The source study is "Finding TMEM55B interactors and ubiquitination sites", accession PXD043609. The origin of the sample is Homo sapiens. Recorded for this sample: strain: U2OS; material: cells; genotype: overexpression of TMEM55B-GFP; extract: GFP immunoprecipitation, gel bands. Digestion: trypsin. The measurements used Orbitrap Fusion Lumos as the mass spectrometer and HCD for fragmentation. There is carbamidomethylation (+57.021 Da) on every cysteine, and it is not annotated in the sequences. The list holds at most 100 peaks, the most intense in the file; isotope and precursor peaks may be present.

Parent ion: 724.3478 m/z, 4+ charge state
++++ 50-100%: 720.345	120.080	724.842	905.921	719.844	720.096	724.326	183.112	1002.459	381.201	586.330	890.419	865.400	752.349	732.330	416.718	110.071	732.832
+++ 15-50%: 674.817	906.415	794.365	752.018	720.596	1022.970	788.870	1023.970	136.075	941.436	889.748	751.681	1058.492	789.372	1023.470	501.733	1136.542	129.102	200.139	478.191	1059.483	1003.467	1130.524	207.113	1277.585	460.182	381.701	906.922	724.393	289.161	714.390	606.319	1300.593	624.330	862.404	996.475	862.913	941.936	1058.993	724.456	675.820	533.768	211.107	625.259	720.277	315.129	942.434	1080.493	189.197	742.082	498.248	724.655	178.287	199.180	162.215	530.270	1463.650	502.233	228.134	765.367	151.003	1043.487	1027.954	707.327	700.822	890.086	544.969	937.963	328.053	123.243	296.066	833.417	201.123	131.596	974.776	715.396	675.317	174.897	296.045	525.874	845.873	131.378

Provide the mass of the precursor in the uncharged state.
That works out to 2893.362 Da: (m/z − 1.00728) × 4.

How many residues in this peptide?
It has 25 residues.

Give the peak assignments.
707.33 is y5, 794.37 is y6, 865.40 is y7, 1002.46 is y8, 501.73 is y8^2, 1130.52 is y9, 1277.59 is y10, 674.82 is y11^2, 1463.65 is y12, 732.33 is y12^2, 788.87 is y13^2, 862.40 is y14^2, 905.92 is y15^2, 941.44 is y16^2, 1022.97 is y17^2, 1058.49 is y18^2, 751.68 is y19^3, 889.75 is y23^3, 228.13 is b2, 530.27 is y4-17, 211.11 is b2-17, 624.33 is b6-18, 381.20 is b7-18^2, 833.42 is b8-17, 416.72 is b8-18^2, 996.48 is b9-17, 498.25 is b9-18^2, 533.77 is b10-18^2, 765.37 is b14-17^2, 937.96 is b17-18^2, 200.14 is a2, 719.84 is prec-18^4, 720.10 is prec-17^4, 183.11 is int. LS-18, 201.12 is int. LS, 110.07 is imm. H, 120.08 is imm. F, 136.08 is imm. Y, 381.70 is b7-18^2+i, 502.23 is y8^2+i, 675.32 is y11^2+i, 675.82 is y11^2+2i, 720.35 is prec-17^4+i, 720.60 is prec-17^4+2i, 732.83 is y12^2+i, 752.02 is y19^3+i, 752.35 is y19^3+2i, 789.37 is y13^2+i, 862.91 is y14^2+i, 890.09 is y23^3+i, 906.42 is y15^2+i, 906.92 is y15^2+2i, 941.94 is y16^2+i, 942.43 is y16^2+2i, 1003.47 is y8+i, 1023.47 is y17^2+i, 1023.97 is y17^2+2i, 1058.99 is y18^2+i

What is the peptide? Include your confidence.
QVDLSVHAYASFIDAFQHASCQLMR 99%

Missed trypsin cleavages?
Count: 0.